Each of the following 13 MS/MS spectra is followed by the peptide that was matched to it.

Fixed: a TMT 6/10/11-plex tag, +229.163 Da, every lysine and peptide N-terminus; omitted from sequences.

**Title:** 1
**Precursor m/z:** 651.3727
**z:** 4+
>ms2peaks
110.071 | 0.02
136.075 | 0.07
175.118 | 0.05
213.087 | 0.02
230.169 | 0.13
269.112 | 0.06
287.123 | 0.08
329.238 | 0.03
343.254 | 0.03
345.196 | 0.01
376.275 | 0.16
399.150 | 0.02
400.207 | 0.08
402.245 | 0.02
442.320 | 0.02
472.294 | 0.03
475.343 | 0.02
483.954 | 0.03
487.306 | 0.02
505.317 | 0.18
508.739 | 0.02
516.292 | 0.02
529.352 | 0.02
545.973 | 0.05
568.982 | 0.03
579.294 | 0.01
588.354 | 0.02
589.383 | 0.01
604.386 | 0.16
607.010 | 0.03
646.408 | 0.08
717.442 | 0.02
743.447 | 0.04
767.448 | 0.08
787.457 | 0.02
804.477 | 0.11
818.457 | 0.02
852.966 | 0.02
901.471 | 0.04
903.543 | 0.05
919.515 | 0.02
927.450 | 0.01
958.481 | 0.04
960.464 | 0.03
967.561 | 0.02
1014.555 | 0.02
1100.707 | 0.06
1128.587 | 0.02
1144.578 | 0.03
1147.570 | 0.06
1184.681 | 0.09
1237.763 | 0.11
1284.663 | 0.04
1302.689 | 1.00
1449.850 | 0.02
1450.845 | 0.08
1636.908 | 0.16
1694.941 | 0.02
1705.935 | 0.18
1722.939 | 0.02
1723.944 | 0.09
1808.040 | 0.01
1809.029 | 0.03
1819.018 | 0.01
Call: VISVDKHPDADSLYVEK
Est. probability: 0.99
Mods: only the fixed ones
Calculated mass: 2601.4623 Da
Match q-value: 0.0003
Protein: Tyrosine--tRNA ligase (YARS1, A0A8C0NIQ1)
Order not shown by the fragments: V4-D5, P8-D9, A10-D11
Identified fragments: 110.07 Imm-H | 136.08 Imm-Y | 230.17 cleaved tag | 329.24 b1 | 376.28 y1 | 399.15 internal PDAD | 442.32 b2 | 483.95 b9+++ | 487.31 y2-H2O | 505.32 y2 | 529.35 b3 | 545.97 b11+++ | 604.39 y3 | 743.45 b5 | 767.45 y4 | 818.46 b11++ | 852.97 b12-H2O++ | 967.56 y6 | 1100.71 b6 | 1237.76 b7 | 1449.85 b9 | 1694.94 a12 | 1722.94 b12

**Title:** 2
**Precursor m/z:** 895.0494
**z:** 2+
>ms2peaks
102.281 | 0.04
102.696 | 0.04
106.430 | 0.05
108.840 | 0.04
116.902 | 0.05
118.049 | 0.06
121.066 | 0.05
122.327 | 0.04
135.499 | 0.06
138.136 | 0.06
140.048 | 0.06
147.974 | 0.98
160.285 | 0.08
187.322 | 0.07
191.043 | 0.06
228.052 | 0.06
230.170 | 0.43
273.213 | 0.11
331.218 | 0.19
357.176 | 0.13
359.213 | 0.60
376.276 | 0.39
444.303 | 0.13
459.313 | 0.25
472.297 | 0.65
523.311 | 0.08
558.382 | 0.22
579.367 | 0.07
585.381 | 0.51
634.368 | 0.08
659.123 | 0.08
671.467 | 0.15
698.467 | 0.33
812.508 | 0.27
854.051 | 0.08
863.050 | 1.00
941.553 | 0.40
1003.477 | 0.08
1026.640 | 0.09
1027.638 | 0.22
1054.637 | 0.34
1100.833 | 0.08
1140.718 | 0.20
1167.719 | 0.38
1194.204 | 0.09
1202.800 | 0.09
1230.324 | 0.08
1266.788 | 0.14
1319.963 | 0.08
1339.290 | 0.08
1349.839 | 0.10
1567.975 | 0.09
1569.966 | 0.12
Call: ELIINEILVM(ox)K
Est. probability: 0.99
Mods: oxidation on M10
Calculated mass: 1788.0836 Da
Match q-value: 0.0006
Protein: non-specific serine/threonine protein kinase (PAK2, A0A8P0PD56)
Order not shown by the fragments: none
Identified fragments: 230.17 cleaved tag | 331.22 a1 | 357.18 internal INE | 359.21 b1 | 376.28 y1 | 444.30 a2 | 459.31 y2-CH4SO | 472.30 b2 | 523.31 y2 | 558.38 y3-CH4SO | 585.38 b3 | 671.47 y4-CH4SO | 698.47 b4 | 812.51 b5 | 863.05 parent-CH4SO++ | 941.55 b6 | 1026.64 a7 | 1027.64 y7-CH4SO | 1054.64 b7 | 1140.72 y8-CH4SO | 1167.72 b8 | 1266.79 b9

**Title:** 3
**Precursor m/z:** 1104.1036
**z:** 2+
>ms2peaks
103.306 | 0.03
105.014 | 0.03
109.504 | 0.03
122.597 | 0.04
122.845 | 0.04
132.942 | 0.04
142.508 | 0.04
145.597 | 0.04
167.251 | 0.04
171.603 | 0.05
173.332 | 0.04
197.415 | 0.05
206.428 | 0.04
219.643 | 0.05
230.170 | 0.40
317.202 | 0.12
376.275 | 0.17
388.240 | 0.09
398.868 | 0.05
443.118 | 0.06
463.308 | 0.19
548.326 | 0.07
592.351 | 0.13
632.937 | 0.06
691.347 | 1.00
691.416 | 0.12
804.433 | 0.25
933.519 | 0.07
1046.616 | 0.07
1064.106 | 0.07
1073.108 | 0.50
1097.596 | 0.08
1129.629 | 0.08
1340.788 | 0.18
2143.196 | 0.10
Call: SATSDIPLM(ox)LNQVESK
Est. probability: 0.99
Mods: oxidation on M9
Calculated mass: 2206.1921 Da
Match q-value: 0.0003
Protein: Family with sequence similarity 98 member B (FAM98B, A0A8C0Z6I5)
Order not shown by the fragments: T3-D5, P7-M9, N11-Q12
Identified fragments: 230.17 cleaved tag | 317.20 b1 | 376.28 y1 | 388.24 b2 | 463.31 y2 | 592.35 y3 | 691.35 b5 | 691.42 y4 | 804.43 b6 | 933.52 y6 | 1046.62 y7

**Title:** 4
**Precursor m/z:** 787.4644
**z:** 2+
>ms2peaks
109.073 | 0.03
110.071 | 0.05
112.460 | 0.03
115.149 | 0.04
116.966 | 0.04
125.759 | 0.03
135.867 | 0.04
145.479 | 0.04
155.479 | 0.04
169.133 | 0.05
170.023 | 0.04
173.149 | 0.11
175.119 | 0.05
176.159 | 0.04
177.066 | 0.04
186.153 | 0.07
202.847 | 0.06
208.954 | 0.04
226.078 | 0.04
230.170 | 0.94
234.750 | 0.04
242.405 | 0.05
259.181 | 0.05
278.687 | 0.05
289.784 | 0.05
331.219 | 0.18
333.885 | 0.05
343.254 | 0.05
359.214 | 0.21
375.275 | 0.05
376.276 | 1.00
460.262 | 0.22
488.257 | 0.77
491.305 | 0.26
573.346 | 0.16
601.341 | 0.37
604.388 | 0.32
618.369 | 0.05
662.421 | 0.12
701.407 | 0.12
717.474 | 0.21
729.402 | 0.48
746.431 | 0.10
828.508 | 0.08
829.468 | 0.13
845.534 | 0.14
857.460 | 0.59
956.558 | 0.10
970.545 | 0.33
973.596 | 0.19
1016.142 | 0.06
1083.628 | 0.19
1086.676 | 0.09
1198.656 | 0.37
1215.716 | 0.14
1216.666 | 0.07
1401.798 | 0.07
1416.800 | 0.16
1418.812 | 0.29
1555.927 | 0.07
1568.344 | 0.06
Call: EEIQQLLDK
Est. probability: 0.99
Mods: only the fixed ones
Calculated mass: 1572.9129 Da
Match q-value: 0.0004
Order not shown by the fragments: none
Identified fragments: 230.17 cleaved tag | 331.22 a1 | 359.21 b1 | 376.28 y1 | 460.26 a2 | 488.26 b2 | 491.31 y2 | 573.35 a3 | 601.34 b3 | 604.39 y3 | 701.41 a4 | 717.47 y4 | 729.40 b4 | 828.51 y5-NH3 | 829.47 a5 | 845.53 y5 | 857.46 b5 | 956.56 y6-NH3 | 970.55 b6 | 973.60 y6 | 1083.63 b7 | 1086.68 y7 | 1198.66 b8 | 1215.72 y8

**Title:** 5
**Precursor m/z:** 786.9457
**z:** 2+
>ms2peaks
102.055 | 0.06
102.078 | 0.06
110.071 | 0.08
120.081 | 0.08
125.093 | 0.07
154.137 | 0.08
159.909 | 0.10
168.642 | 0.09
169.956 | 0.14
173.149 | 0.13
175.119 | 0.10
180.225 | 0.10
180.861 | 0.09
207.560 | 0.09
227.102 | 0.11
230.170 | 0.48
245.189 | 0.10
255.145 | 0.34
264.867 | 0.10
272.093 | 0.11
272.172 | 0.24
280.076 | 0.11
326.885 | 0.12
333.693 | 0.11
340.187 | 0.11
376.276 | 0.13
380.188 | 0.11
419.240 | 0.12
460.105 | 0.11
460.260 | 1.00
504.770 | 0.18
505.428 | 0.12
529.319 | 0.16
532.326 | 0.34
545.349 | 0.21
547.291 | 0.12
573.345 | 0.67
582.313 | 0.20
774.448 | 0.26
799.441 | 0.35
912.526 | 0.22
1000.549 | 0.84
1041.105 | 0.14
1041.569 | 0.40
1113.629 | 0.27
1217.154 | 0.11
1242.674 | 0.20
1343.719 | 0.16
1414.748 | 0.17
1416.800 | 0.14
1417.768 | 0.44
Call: TEIPELELFPR
Est. probability: 0.99
Mods: only the fixed ones
Calculated mass: 1571.8762 Da
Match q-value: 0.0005
Protein: Ubiquitin carboxyl-terminal hydrolase 32 (USP32, A0A8C0RW24)
Order not shown by the fragments: P4-E5
Identified fragments: 102.06 Imm-E | 120.08 Imm-F | 175.12 y1 | 227.10 internal PE | 230.17 cleaved tag | 255.15 y2-NH3 | 272.17 y2 | 340.19 internal EIP | 419.24 y3 | 460.26 b2 | 532.33 y4 | 545.35 a3 | 573.35 b3 | 582.31 internal PELEL | 774.45 y6 | 799.44 b5 | 912.53 b6 | 1000.55 y8 | 1041.57 b7 | 1113.63 y9 | 1242.67 y10

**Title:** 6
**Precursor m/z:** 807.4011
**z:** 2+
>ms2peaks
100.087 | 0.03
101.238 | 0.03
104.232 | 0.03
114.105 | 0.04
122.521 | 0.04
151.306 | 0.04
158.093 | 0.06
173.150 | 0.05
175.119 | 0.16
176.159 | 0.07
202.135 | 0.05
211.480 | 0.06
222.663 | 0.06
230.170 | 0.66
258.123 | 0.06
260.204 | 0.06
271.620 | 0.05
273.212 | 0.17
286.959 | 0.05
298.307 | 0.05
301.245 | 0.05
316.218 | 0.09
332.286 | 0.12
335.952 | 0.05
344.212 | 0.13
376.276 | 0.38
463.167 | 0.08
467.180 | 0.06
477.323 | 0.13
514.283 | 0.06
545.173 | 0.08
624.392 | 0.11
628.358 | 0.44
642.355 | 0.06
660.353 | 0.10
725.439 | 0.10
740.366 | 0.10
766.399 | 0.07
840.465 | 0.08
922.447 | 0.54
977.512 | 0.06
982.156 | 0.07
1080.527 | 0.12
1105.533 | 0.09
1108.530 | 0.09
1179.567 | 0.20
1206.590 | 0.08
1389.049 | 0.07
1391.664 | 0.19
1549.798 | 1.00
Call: NTSQFDWALM(ox)R
Est. probability: 0.99
Mods: oxidation on M10
Calculated mass: 1612.7871 Da
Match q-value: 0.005
Protein: Leucine-rich PPR motif-containing protein, mitochondrial (LRPPRC, A0A8C0NJH3)
Order not shown by the fragments: T2-Q4, F5-D6, L9-M10
Identified fragments: 158.09 y1-NH3 | 175.12 y1 | 230.17 cleaved tag | 316.22 a1 | 344.21 b1 | 514.28 b3-H2O | 628.36 y5-CH4SO | 660.35 b4 | 922.45 b6 | 1080.53 a7 | 1108.53 b7 | 1179.57 b8 | 1206.59 y10-CH4SO

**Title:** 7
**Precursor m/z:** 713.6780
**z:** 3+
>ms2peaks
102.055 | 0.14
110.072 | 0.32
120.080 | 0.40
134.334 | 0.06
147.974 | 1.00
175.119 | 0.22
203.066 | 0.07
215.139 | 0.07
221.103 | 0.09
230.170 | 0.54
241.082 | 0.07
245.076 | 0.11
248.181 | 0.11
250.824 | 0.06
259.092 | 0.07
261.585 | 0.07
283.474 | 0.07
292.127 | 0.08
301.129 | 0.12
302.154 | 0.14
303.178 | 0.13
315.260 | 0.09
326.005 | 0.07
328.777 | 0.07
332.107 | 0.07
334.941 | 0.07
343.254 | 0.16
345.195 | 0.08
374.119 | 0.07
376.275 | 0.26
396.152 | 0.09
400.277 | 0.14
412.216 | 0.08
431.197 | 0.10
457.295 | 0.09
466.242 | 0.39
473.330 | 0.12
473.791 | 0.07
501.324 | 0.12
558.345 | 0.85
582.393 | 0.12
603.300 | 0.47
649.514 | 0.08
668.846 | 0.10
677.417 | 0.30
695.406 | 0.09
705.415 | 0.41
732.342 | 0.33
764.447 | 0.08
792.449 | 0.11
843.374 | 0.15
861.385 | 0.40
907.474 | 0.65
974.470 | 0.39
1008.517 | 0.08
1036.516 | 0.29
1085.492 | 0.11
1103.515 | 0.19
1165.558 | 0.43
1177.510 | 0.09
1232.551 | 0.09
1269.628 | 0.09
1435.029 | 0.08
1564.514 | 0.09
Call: LGTGFSDEELEEHYQR
Est. probability: 0.99
Mods: only the fixed ones
Calculated mass: 2138.0119 Da
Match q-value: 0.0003
Protein: DNA ligase (LIG1, A0A8C0N1D1)
Order not shown by the fragments: none
Identified fragments: 102.06 Imm-E | 110.07 Imm-H | 120.08 Imm-F | 175.12 y1 | 203.07 internal SD | 230.17 cleaved tag | 241.08 internal EE-H2O | 245.08 internal DE | 259.09 internal EE | 292.13 internal YQ | 301.13 internal HY | 302.15 y4++ | 303.18 y2 | 315.26 a1 | 332.11 internal SDE | 343.25 b1 | 374.12 internal DEE | 396.15 internal EEH | 400.28 b2 | 431.20 y6++ | 466.24 y3 | 473.33 a3 | 501.32 b3 | 558.35 b4 | 603.30 y4 | 677.42 a5 | 705.42 b5 | 732.34 y5 | 764.45 a6 | 792.45 b6 | 843.37 y6-H2O | 861.39 y6 | 907.47 b7 | 974.47 y7 | 1008.52 a8 | 1036.52 b8 | 1085.49 y8-H2O | 1103.52 y8 | 1165.56 b9 | 1232.55 y9

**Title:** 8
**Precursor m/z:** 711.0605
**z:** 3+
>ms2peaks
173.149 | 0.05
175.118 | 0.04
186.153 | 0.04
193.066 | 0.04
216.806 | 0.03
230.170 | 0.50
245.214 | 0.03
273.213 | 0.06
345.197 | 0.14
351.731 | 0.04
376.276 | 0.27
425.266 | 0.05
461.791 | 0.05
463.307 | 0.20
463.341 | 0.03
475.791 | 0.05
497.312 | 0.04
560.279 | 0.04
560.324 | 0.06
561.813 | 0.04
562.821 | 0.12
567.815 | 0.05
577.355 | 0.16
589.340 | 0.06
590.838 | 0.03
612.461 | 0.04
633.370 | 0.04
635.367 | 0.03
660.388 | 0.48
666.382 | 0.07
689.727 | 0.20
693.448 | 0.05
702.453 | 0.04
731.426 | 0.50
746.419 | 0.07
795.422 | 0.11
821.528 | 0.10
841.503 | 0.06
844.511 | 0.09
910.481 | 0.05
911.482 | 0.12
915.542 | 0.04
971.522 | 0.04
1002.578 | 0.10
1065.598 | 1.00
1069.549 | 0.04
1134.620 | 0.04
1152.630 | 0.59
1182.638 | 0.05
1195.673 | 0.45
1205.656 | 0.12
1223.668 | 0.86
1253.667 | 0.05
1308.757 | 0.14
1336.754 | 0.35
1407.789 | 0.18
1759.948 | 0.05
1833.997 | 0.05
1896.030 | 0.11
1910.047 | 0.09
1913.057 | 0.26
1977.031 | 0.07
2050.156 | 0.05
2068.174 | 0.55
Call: DKFTDSAIAM(ox)NSK
Est. probability: 0.99
Mods: oxidation on M10
Calculated mass: 2130.1599 Da
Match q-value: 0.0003
Protein: Ataxin 2 like (ATXN2L, A0A8C0R9B6)
Order not shown by the fragments: none
Identified fragments: 230.17 cleaved tag | 345.20 b1 | 351.73 b2++ | 376.28 y1 | 425.27 b3++ | 463.31 y2 | 475.79 b4++ | 560.32 y3-NH3 | 567.82 b6-H2O++ | 577.36 y3 | 660.39 y4-CH4SO | 689.73 parent-CH4SO+++ | 702.45 b2 | 731.43 y5-CH4SO | 795.42 y5 | 821.53 a3 | 844.51 y6-CH4SO | 915.54 y7-CH4SO | 1002.58 y8-CH4SO | 1065.60 b5 | 1134.62 b6-H2O | 1152.63 b6 | 1195.67 a7 | 1205.66 b7-H2O | 1223.67 b7 | 1308.76 a8 | 1336.75 b8 | 1407.79 b9

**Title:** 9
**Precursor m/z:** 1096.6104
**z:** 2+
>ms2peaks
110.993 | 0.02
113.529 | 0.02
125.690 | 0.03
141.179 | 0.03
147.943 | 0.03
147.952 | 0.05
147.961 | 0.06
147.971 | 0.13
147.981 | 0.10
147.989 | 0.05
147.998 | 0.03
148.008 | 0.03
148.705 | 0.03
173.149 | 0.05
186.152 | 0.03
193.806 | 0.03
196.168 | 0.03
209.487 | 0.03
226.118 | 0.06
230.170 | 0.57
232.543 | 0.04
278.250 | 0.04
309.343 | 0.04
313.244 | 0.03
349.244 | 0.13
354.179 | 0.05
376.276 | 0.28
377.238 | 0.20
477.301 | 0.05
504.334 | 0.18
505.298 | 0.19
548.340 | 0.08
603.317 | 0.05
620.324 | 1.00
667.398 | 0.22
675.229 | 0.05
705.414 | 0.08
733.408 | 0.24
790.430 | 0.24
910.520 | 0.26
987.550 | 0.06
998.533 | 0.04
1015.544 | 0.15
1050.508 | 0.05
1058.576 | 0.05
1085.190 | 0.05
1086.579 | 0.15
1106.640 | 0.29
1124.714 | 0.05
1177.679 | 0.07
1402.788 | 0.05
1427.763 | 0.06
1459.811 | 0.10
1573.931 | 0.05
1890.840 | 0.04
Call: FQDIGPQAPVGSVYQK
Est. probability: 0.99
Mods: only the fixed ones
Calculated mass: 2191.2043 Da
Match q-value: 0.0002
Order not shown by the fragments: P6-Q7, P9-V10, G11-V13
Identified fragments: 226.12 internal PQ | 230.17 cleaved tag | 349.24 a1 | 354.18 internal GPQA | 376.28 y1 | 377.24 b1 | 477.30 a2 | 504.33 y2 | 505.30 b2 | 603.32 internal PVGSVY | 620.32 b3 | 667.40 y3 | 705.41 a4 | 733.41 b4 | 790.43 b5 | 910.52 y6 | 987.55 a7 | 1015.54 b7 | 1086.58 b8 | 1106.64 y8 | 1177.68 y9 | 1402.79 y11 | 1459.81 y12

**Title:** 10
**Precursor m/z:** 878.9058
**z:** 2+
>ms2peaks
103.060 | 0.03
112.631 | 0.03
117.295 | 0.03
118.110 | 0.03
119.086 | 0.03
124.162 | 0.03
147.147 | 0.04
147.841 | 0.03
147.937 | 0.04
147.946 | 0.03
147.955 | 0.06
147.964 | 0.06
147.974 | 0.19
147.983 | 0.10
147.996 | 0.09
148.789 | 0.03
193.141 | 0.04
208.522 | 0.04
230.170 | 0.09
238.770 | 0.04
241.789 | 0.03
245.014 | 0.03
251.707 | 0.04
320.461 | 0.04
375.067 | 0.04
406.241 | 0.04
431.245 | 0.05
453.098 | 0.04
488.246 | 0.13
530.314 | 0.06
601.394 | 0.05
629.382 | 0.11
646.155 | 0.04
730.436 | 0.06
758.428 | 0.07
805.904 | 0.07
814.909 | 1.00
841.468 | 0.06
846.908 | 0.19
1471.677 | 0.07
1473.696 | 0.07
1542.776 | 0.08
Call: GGSVVEM(ox)QGDEM(ox)TR
Est. probability: 0.90
Mods: oxidation on M7 and oxidation on M12
Calculated mass: 1755.7970 Da
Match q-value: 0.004
Order not shown by the fragments: G1-S3, M7-R14
Identified fragments: 230.17 cleaved tag | 431.25 b3 | 488.25 y4-CH4SO | 530.31 b4 | 629.38 b5 | 758.43 b6 | 846.91 parent-CH4SO++

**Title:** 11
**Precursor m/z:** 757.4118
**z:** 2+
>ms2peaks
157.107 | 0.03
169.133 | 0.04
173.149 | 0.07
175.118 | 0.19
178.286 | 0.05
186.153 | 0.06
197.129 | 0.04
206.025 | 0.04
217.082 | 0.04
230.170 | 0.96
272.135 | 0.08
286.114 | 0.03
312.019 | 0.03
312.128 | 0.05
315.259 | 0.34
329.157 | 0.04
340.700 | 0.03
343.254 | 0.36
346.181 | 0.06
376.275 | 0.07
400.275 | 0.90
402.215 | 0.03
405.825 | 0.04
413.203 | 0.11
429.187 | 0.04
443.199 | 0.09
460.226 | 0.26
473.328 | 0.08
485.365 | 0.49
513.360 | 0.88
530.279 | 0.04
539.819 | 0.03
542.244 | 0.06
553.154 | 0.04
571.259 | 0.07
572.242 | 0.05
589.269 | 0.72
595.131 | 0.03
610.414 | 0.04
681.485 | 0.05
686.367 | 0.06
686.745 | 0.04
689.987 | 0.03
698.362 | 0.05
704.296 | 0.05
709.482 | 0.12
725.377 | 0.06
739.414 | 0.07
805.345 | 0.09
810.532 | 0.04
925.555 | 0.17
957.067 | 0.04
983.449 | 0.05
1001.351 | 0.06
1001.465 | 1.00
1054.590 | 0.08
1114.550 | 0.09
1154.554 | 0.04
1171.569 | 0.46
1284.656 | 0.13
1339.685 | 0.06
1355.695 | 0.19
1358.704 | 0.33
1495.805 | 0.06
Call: IGIPVTDENGNR
Est. probability: 0.99
Mods: only the fixed ones
Calculated mass: 1512.8099 Da
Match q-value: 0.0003
Protein: Sidoreflexin (SFXN1, A0A8C0T293)
Order not shown by the fragments: G10-N11
Identified fragments: 157.11 y1-H2O | 169.13 internal PV-CO | 175.12 y1 | 197.13 internal PV | 217.08 internal TD | 230.17 cleaved tag | 272.14 y2-NH3 | 286.11 internal NGN | 315.26 a1 | 329.16 y3-NH3 | 343.25 b1 | 346.18 y3 | 400.28 b2 | 413.20 internal PVTD | 443.20 y4-NH3 | 460.23 y4 | 485.37 a3 | 513.36 b3 | 542.24 internal PVTDE | 571.26 y5-H2O | 572.24 y5-NH3 | 589.27 y5 | 610.41 b4 | 681.49 a5 | 704.30 y6 | 709.48 b5 | 805.35 y7 | 810.53 b6 | 925.56 b7 | 983.45 y9-H2O | 1001.47 y9 | 1054.59 b8 | 1114.55 y10 | 1171.57 y11

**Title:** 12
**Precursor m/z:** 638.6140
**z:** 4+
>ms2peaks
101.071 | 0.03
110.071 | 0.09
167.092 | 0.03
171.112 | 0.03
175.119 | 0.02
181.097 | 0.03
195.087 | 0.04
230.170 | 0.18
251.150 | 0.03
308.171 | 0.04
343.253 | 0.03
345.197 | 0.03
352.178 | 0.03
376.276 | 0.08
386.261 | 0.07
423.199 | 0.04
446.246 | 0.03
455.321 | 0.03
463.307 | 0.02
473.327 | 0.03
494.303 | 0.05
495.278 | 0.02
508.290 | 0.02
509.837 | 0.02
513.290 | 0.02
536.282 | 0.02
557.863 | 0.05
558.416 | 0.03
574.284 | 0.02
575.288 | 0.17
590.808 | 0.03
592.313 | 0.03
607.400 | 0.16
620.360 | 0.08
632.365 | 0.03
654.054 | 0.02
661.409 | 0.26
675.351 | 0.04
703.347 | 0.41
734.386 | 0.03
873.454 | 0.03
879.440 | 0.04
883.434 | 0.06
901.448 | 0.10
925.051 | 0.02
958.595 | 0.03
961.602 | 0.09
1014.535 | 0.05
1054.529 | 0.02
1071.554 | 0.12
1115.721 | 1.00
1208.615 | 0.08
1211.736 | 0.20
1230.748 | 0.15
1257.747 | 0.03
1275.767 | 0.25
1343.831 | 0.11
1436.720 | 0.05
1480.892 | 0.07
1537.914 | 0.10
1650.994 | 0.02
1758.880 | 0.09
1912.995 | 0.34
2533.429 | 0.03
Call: DTEQPTLGHLDPKPTSK
Est. probability: 0.99
Mods: only the fixed ones
Calculated mass: 2550.4262 Da
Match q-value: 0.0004
Protein: Serine/threonine-protein kinase MARK2 (MARK2, A0A8C0MX65)
Order not shown by the fragments: P5-T6, P14-T15
Identified fragments: 101.07 Imm-Q | 110.07 Imm-H | 167.09 internal GH-CO | 171.11 internal LG | 195.09 internal GH | 230.17 cleaved tag | 251.15 internal HL | 308.17 internal LGH | 345.20 b1 | 376.28 y1 | 423.20 internal GHLD | 446.25 b2 | 455.32 internal PK | 463.31 y2 | 494.30 y9+++ | 509.84 y5++ | 575.29 b3 | 661.41 y4 | 675.35 a4 | 703.35 b4 | 873.45 a6 | 883.43 b6-H2O | 901.45 b6 | 925.05 y13++ | 1014.54 b7 | 1054.53 b8-NH3 | 1071.55 b8 | 1115.72 y6 | 1208.62 b9 | 1230.75 y7 | 1343.83 y8 | 1436.72 b11 | 1480.89 y9 | 1537.91 y10 | 1650.99 y11

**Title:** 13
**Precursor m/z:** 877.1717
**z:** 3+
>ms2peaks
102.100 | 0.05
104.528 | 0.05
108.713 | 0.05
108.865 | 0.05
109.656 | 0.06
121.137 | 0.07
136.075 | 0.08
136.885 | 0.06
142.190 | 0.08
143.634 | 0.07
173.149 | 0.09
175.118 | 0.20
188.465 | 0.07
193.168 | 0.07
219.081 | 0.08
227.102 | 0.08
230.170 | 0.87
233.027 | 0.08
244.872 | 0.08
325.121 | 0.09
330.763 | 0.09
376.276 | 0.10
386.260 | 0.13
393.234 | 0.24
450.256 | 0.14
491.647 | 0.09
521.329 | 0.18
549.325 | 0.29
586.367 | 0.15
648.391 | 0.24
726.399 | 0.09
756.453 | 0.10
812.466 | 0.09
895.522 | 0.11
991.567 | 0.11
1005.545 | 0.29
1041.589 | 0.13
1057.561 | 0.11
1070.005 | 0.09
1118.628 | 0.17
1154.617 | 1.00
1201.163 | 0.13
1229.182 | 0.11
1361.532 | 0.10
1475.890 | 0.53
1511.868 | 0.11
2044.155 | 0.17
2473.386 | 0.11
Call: YGVVLDEIKPSSAPELQAVR
Est. probability: 0.99
Mods: only the fixed ones
Calculated mass: 2628.4892 Da
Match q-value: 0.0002
Protein: Coatomer subunit epsilon (COPE, A0A8C0TIL2)
Order not shown by the fragments: L5-E7, S11-A13, P14-E15, L16-V19
Identified fragments: 136.08 Imm-Y | 175.12 y1 | 227.10 internal PE | 230.17 cleaved tag | 393.23 b1 | 450.26 b2 | 521.33 a3 | 549.33 b3 | 586.37 y5 | 648.39 b4 | 812.47 y7 | 991.57 y16++ | 1005.55 b7 | 1057.56 y10 | 1118.63 b8 | 1154.62 y11 | 1475.89 b9 | 1511.87 y12 | 2044.16 b15

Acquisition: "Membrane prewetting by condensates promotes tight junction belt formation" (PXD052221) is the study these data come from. This one is from Canis lupus familiaris. Enzyme used for proteolysis: trypsin. Tandem mass spectra were obtained on Orbitrap Fusion Lumos.